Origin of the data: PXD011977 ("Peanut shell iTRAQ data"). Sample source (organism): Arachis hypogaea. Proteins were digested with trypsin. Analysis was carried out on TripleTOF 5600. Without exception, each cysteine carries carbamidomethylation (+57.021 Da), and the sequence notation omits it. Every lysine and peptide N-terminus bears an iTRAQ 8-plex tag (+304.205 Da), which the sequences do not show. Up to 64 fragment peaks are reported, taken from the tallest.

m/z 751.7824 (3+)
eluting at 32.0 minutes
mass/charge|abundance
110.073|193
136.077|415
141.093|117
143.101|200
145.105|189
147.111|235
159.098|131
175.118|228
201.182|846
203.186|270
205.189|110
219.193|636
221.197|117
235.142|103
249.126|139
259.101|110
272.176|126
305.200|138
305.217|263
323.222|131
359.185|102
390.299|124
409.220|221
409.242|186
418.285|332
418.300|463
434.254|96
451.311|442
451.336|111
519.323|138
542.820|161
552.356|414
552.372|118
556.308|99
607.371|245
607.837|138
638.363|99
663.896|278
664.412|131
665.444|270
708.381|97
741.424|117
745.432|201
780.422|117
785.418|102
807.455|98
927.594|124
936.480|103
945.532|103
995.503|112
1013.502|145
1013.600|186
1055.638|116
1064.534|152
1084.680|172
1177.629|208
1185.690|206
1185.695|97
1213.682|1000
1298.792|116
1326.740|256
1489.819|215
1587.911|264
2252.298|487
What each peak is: 451.311 is y1 +K, 552.372 is y2 +T, 665.444 is y3 +L, 927.594 is y5 +YV, 1084.680 is b4, 1213.682 is b5 +E, 663.896 is b6++ +I, 745.432 is b7++ +Y, 136.077 is imm. Y
Leading candidate: KFEAEIYVLTK
Match confidence: 99%
Other contenders: none
Formula: C85[13C]21H173N22[15N]3O27
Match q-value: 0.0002
Measured neutral mass: 2252.325 Da